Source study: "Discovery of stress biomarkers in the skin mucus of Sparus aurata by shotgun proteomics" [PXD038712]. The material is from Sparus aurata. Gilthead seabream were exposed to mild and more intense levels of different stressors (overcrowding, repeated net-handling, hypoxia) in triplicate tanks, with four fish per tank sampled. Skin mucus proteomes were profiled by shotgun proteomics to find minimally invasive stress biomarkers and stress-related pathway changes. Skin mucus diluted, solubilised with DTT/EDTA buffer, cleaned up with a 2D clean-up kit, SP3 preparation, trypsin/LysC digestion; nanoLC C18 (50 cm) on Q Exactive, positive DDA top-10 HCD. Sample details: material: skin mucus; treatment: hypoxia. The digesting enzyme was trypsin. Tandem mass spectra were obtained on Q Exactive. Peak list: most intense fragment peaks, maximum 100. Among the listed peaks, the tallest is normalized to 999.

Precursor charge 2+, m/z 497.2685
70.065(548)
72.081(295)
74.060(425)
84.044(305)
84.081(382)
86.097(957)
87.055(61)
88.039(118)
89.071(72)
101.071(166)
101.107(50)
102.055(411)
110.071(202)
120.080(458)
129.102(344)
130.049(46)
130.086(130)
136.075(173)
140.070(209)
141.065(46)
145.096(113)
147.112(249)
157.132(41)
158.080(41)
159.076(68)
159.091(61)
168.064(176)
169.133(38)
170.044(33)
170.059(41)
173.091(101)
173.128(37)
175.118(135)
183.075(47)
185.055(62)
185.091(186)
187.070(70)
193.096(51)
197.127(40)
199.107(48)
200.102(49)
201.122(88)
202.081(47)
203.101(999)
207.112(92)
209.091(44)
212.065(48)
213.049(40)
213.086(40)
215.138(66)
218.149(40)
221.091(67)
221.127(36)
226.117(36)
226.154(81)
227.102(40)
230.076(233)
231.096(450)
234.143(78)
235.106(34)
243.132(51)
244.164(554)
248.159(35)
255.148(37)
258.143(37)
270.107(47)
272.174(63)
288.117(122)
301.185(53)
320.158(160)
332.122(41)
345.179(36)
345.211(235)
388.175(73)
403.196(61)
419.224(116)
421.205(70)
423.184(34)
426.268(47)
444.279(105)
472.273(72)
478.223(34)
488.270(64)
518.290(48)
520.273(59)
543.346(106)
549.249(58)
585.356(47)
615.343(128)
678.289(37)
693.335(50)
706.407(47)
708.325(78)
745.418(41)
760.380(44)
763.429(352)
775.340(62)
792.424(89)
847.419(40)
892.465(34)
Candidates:
1) TEGYVVTPK (almost certain, 99%)
Modifications: none
Formula: C45H72N10O15
Calculated mass: 992.5179 Da
Precursor error: +4.6 ppm
Share of listed intensity explained: 53%
Bond coverage: 8 of 8
Taxon: Sparus aurata
Residues the ladder does not order: none
Labelled peaks: immonium P at 70.065; immonium V at 72.081; a1+ at 74.060; immonium E-H2O at 84.044; immonium K-NH3 at 84.081; immonium K at 101.107; immonium E at 102.055; y1-H2O+ at 129.102; y1-NH3+ at 130.086; immonium Y at 136.075; y1+ at 147.112; a2+ at 203.101; b2-H2O+ at 213.086; y2-H2O+ at 226.154; b2+ at 231.096; y2+ at 244.164; b3-H2O+ at 270.107; y5++ at 272.174; b3+ at 288.117; int GYV at 320.158; y3+ at 345.211; int GYVV at 419.224; y4-H2O+ at 426.268; y4+ at 444.279; y5+ at 543.346; y6+ at 706.407; y7-H2O+ at 745.418; y7+ at 763.429; b8+ at 847.419; y8+ at 892.465